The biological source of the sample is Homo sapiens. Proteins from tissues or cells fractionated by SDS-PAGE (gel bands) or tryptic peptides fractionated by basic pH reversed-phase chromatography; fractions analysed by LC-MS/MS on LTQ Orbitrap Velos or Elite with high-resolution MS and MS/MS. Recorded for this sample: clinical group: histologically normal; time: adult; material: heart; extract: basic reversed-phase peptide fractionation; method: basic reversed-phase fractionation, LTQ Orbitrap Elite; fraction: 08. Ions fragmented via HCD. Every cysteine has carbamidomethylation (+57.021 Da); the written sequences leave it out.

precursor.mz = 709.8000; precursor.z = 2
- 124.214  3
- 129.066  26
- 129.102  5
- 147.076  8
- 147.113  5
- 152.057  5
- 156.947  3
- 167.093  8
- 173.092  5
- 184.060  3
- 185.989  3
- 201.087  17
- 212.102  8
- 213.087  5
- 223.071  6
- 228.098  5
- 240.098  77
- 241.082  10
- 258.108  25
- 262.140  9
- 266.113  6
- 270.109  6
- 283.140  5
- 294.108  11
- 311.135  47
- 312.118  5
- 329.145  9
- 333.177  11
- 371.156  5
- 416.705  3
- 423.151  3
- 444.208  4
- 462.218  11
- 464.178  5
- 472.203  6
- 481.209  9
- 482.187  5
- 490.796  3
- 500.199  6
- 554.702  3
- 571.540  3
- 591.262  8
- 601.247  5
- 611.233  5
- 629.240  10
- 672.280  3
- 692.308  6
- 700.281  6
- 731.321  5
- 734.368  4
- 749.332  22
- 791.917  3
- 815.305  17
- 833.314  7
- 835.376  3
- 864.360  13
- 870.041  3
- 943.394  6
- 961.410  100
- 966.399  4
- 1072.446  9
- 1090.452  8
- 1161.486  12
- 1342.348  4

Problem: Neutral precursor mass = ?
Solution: 1417.585 Da, calculated as (m/z − 1.00728) × 2.

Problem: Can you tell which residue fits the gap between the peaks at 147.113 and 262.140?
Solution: gap=115.027; residue=aspartate (D); residue mass=115.027

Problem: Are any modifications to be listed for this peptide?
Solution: Negative.

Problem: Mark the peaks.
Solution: 147.113: y_1 +K, 262.140: y_2 +D, 333.177: y_3 +A, 462.218: y_4 +E, 591.262: y_5 +E, 692.308: y_6 +T, 749.332: y_7 +G, 864.360: y_8 +D, 961.410: y_9 +P, 481.209: y_9++, 1090.452: y_10 +E, 1161.486: y_11 +A, 258.108: b_2 +EQ, 329.145: b_3 +A, 129.102: y_1-H2O, 444.208: y_4-H2O, 731.321: y_7-H2O, 943.394: y_9-H2O, 472.203: y_9-H2O++, 1072.446: y_10-H2O, 240.098: b_2-H2O, 241.082: b_2-NH3, 311.135: b_3-H2O, 312.118: b_3-NH3, 173.092: AE-CO internal, 201.087: AE internal, 213.087: PD internal, 270.109: PDG internal, 371.156: PDGT internal, 500.199: PDGTE internal, 629.240: PDGTEE internal

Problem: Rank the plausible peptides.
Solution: EQAEPDGTEEADK
Assignment confidence: 99%
Close rivals: n/a

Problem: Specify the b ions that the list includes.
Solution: b2 and b3.

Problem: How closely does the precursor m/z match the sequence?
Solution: Calc. m/z 709.7995, error +0.7 ppm.